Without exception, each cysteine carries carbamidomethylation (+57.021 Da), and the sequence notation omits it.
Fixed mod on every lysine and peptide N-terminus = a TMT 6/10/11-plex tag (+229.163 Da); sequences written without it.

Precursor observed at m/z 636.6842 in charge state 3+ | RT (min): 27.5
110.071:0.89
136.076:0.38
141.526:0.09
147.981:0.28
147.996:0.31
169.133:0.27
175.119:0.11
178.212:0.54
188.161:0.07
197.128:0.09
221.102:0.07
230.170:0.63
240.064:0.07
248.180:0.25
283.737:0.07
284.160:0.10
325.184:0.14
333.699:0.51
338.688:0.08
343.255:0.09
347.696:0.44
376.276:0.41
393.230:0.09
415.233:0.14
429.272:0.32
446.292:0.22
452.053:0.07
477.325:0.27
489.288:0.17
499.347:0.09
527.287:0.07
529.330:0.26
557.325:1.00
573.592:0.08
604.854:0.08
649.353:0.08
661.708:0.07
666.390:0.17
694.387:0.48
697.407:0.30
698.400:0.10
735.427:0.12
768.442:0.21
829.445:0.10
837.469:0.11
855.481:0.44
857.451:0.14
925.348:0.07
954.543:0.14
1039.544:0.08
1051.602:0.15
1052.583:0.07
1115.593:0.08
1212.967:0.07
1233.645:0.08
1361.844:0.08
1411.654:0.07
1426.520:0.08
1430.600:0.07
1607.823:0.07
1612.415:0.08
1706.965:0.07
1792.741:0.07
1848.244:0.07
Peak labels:
* 376.276 = y1 +K
* 477.325 = y2 +T
* 697.407 = y4 +GY
* 768.442 = y5 +A
* 855.481 = y6 +S
* 954.543 = y7 +V
* 1051.602 = y8 +P
* 1607.823 = y12
* 429.272 = b2 +AQ
* 557.325 = b3 +Q
* 694.387 = b4 +H
* 347.696 = b4^2
* 857.451 = b5 +Y
* 527.287 = b7^2 +PV
* 837.469 = y6-H2O
* 338.688 = b4-H2O^2
* 529.330 = a3
* 666.390 = a4
* 169.133 = internal PV-CO
* 197.128 = internal PV
* 284.160 = internal PVS
* 110.071 = imm. H
* 136.076 = imm. Y
* 230.170 = cleaved tag
Peptide: AQQHYPVSAGYTK (very strong)
PTMs: only the fixed ones | Theoretical neutral mass: 1907.0307 Da | Mass error: +0.0 ppm | Intensity explained: 59% | Bonds covered: 11 of 12 | Taxon: Mus musculus | Precursor neutral mass: 1907.031 Da | Residues the ladder does not order: G10-Y11

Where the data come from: Sample: Mus musculus. Recorded for this sample: run type: fraction series; material: soleus muscle. Proteolytic enzyme: trypsin. Spectra from LTQ Orbitrap Elite, fragmentation method HCD.